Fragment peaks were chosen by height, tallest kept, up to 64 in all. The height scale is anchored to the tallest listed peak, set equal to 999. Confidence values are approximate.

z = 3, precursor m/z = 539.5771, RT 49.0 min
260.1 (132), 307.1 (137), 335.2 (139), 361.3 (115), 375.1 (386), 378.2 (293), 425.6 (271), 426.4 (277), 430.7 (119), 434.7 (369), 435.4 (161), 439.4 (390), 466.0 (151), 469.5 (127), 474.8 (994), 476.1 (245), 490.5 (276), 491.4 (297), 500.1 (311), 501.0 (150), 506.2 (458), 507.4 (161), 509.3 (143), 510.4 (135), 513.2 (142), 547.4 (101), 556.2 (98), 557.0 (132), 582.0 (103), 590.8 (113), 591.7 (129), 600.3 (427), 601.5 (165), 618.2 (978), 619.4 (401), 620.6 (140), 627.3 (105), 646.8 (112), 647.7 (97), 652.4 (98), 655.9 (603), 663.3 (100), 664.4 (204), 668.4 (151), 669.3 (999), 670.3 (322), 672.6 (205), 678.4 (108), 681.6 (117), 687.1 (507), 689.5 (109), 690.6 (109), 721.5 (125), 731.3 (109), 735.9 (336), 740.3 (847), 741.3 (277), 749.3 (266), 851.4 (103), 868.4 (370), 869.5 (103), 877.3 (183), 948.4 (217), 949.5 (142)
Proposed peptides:
1. C(+57.02)ISGSLMQAYQAC(+57.02)K 99%
Molecular formula: C66H109N19O22S3
Calculated mass: 1615.7157 Da
Precursor mass error: -3.8 ppm
Explained intensity: 64%
Bonds covered: 11 of 13
Neutral mass: 1615.709 Da
Matched peaks: y2+ at 307.1 | y3+ at 378.2 | y4+ at 506.2 | y5+ at 669.3 | y6+ at 740.3 | y7+ at 868.4 | y7++ at 434.7 | y8++ at 500.1 | y9++ at 557.0 | y10++ at 600.3 | y12++ at 672.6 | b6+ at 618.2 | b7+ at 749.3 | b7++ at 375.1 | b8+ at 877.3 | b8++ at 439.4 | b9+ at 948.4 | b9++ at 474.8 | b12++ at 655.9 | b13++ at 735.9 | b10-H2O++ at 547.4 | y4+ isotope at 507.4 | b6+ isotope at 619.4 | y5+ isotope at 670.3 | y6+ isotope at 741.3 | y7+ isotope at 869.5 | b9+ isotope at 949.5

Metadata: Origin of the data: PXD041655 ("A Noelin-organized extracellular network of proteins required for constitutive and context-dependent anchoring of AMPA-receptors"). The study's record names Mus musculus and Rattus norvegicus. The sample: method: Orbitrap Elite, nanoLC-MS/MS, CID top-10, positive; genotype: wild type; treatment: affinity purification with anti-GluA1-4 antibody mix. Proteins were proteolysed with trypsin. The fragmentation method was CID. Low-resolution MS/MS; allow 0.5 m/z on fragment masses.